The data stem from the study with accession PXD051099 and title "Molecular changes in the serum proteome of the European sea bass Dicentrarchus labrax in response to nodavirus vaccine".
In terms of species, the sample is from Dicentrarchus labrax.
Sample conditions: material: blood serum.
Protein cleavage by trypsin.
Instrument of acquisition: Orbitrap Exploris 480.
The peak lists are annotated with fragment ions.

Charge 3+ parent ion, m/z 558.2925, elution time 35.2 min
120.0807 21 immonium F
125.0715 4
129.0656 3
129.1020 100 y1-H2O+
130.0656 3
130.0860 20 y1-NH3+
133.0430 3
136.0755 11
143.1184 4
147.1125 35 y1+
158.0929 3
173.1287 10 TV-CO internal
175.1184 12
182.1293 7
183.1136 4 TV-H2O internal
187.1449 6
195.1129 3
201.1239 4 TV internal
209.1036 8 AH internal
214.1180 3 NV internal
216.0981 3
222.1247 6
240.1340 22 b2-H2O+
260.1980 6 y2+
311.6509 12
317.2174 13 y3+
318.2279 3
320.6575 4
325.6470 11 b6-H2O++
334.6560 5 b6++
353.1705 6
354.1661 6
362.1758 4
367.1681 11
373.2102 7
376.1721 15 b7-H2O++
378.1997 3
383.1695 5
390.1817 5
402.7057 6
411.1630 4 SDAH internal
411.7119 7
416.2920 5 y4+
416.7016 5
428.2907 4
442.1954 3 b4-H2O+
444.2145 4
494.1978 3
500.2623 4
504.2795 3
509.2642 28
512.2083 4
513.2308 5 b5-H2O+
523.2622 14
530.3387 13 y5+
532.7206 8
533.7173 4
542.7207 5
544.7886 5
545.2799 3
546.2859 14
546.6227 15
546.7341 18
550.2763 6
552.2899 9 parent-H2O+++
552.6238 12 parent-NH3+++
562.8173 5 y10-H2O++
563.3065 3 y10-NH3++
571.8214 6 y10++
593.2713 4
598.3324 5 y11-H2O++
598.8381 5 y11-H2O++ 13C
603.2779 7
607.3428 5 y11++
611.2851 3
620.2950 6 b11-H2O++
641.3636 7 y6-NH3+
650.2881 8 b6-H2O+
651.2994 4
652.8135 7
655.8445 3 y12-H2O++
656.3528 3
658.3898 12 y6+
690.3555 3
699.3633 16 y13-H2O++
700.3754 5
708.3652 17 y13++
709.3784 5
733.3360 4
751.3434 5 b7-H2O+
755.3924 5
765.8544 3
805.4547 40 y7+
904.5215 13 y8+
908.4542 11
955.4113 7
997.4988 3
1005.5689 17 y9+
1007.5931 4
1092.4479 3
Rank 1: EKSDAHTVFQNVGLK
Assignment confidence: very high
Other candidates: -
Modified residues: none | Elemental formula: C73H117N21O24 | Monoisotopic mass: 1671.8580 Da | Explained intensity: 57% | Backbone bonds with an ion: 12 of 14 | Source protein: Alpha-2-macroglobulin (LOC127362165, A0A8P4G730) | Taxon: Dicentrarchus labrax | Residues whose order the peaks leave open: E1-K2, S3-D4